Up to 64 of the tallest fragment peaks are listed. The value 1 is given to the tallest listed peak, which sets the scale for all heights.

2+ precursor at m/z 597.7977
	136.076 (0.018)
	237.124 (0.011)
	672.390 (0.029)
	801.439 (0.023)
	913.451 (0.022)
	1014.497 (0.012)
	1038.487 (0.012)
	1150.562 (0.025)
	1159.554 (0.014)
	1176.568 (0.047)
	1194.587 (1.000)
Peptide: YTEEVRQGGR
Reliability: tentative
Other possibilities: nothing close
Neutral mass: 1193.581 Da
Labelled peaks:
	136.076 (0.018) Imm-Y
	237.124 (0.011) a2
	672.390 (0.029) y6
	801.439 (0.023) y7
	913.451 (0.022) y8-NH3
	1014.497 (0.012) y9-NH3
	1038.487 (0.012) ?
	1150.562 (0.025) ?
	1159.554 (0.014) ?
	1176.568 (0.047) ?
	1194.587 (1.000) precursor

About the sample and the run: Organism: Homo sapiens. Experimental condition: extract: MHC class I immunoprecipitated peptides. Measurement was carried out with no protease digestion. Data were collected on orbitrap.